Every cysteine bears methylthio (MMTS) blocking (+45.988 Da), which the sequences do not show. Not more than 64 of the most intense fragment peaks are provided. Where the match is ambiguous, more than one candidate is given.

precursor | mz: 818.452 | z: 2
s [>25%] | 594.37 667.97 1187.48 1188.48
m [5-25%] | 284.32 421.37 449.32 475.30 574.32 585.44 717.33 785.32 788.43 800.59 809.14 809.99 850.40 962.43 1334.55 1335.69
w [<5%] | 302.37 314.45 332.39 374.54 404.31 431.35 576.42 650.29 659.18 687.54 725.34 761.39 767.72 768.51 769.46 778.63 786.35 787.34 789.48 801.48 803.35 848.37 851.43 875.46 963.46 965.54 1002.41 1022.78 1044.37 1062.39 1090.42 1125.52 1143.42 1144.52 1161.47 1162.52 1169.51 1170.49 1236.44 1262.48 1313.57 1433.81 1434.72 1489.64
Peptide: TTVFPQSSTIVTNIK [99%]
PTMs: none
Molecular formula: C73H122N18O24
Backbone bonds with an ion: 10 of 14
Protein: Large ribosomal subunit protein mL50 (BEMITA_LOCUS622, A0A9P0EYB1)
Position in protein: 193-207
Species: Bemisia tabaci
Precursor neutral mass: 1634.889 Da
Residues the ladder does not order: T12-K15
Interpreted peaks:
m/z 421.37: a4
m/z 431.35: b4-H2O
m/z 449.32: b4
m/z 475.30: y4
m/z 574.32: y5
m/z 585.44: y11-H2O++
m/z 594.37: y11++
m/z 667.97: y12++
m/z 687.54: y6
m/z 717.33: y13++
m/z 788.43: y7
m/z 789.48: y7 iso1
m/z 809.14: p-H2O++
m/z 848.37: b8
m/z 875.46: y8
m/z 962.43: y9
m/z 963.46: y9 iso1
m/z 1044.37: b10-H2O
m/z 1062.39: b10
m/z 1090.42: y10
m/z 1143.42: b11-H2O
m/z 1161.47: b11
m/z 1162.52: b11 iso1
m/z 1169.51: y11-H2O
m/z 1187.48: y11
m/z 1188.48: y11 iso1
m/z 1334.55: y12
m/z 1335.69: y12 iso1

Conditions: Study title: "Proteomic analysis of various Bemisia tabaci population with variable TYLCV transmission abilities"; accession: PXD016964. The sample comes from Bemisia tabaci. Sample details: material: whole adult insects; medium: cotton seedlings. The enzyme used for digestion was trypsin. Instrument | LTQ Orbitrap Velos. Fragment tolerance: 0.5 m/z.